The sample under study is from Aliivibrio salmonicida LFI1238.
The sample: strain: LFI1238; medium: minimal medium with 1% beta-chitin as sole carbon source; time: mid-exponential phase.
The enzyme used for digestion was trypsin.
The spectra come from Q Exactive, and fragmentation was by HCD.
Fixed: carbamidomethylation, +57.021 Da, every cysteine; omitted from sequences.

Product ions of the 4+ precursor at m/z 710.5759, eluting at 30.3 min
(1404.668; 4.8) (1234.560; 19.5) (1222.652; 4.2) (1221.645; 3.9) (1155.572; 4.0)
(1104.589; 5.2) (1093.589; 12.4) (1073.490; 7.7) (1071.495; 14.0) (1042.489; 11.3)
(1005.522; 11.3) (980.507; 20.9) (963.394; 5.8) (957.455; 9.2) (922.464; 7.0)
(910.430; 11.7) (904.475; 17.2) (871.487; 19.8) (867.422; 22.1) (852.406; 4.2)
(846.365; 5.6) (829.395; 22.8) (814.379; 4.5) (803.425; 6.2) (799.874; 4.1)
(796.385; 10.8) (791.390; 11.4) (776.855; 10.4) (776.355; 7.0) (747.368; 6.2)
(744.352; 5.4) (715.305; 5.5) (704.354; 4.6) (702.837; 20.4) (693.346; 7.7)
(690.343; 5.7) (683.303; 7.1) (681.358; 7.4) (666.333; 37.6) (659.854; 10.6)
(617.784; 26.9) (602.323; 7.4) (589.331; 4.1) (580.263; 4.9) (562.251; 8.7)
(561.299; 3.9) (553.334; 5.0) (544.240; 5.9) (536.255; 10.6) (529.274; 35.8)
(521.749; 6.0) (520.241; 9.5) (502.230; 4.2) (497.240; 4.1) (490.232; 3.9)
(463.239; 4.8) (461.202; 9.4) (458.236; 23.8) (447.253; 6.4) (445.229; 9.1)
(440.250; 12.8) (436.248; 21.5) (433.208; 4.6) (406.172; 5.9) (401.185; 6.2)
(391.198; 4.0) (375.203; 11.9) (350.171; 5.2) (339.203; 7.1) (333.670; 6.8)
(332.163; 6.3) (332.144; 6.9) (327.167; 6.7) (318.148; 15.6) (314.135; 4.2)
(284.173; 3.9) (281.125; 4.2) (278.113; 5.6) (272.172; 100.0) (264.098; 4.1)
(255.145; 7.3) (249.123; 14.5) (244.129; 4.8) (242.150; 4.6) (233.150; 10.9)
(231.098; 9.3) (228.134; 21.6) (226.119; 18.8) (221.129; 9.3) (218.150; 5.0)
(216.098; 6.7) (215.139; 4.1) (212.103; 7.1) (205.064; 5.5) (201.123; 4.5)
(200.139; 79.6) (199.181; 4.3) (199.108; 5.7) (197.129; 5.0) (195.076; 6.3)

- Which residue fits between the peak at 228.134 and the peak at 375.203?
  The distance between the peaks is 147.069, which fits the residue mass of phenylalanine (F), 147.068.

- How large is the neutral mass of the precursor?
  First m/z − 1.00728, then × 4: 2838.274 Da.

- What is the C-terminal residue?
  R = arginine.

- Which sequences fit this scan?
  1. NLFDKEYYSQM[Oxidation]GIYNQYHAGEPR: almost certain

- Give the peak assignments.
  a2 = 200.139; internal M[Oxidation]G = 205.064; internal SQ = 216.098; b2 = 228.134; internal DK = 244.129; y2-NH3 = 255.145; y2 = 272.172; internal YN = 278.113; internal M[Oxidation]GI = 318.148; y6++ = 333.670; b3 = 375.203; internal FDK = 391.198; internal YNQ = 406.172; y4 = 458.236; b4 = 490.232; internal FDKE = 520.241; y5 = 529.274; y9++ = 536.255; y10++ = 617.784; y6 = 666.333; y12++ = 702.837; y13-CH4SO++ = 744.352; b6 = 747.368; y13++ = 776.355; y13++ 13C = 776.855; y7 = 829.395; b7 = 910.430; y8 = 957.455; y9 = 1071.495; b8 = 1073.490; y10 = 1234.560; y12 = 1404.668
Likely co-fragmented peptide: TPQLLADYATQAK (2+, m/z 710.38): b2 = 199.108; y2 = 218.150; b3 = 327.167; b4 = 440.250; y4 = 447.253; b5 = 553.334; y6 = 681.358; y7 = 796.385; y8 = 867.422; y9 = 980.507; y10 = 1093.589; y11 = 1221.645